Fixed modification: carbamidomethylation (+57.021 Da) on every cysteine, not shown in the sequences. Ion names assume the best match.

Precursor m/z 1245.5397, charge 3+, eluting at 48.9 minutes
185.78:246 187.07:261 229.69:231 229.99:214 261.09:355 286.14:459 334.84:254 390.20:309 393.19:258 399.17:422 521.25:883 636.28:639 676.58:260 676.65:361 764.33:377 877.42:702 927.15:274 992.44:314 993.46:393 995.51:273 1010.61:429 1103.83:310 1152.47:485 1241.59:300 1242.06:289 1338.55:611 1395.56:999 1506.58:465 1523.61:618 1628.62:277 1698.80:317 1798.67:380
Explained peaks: 187.07 b2, 261.09 internal ME, 286.14 b3, 390.20 internal EFL, 393.19 y3, 399.17 b4-H2O, 521.25 y4, 636.28 y5, 764.33 y6, 877.42 y7, 992.44 y8, 1152.47 y9, 1241.59 b11, 1338.55 y11, 1395.56 y12, 1506.58 y13-NH3, 1523.61 y13, 1798.67 y15
Plausible peptides:
  EGVMEFLLANHPLDCPICDQGGECDLQDQSMR: 90%
Molecular formula: C153H240N44O55S5; Monoisotopic mass: 3733.5939 Da; Precursor error: +0.9 ppm; Bond coverage: 14 of 31; Protein match: NADH-ubiquinone oxidoreductase 78 kDa subunit, mitochondrial (CTHT_0005960, G0RYA1); Neutral mass: 3733.597 Da; Residues whose order the peaks leave open: E1-G2, M4-H11, P12-I17, C18-D19, G22-E23, S30-R32

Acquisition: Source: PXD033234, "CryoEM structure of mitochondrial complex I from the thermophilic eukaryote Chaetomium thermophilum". Sample from Thermochaetoides thermophila. Sample conditions: material: purified mitochondrial complex I. Proteins were cut into peptides with trypsin. MS2 spectra: HCD, acquired on Orbitrap Fusion Lumos.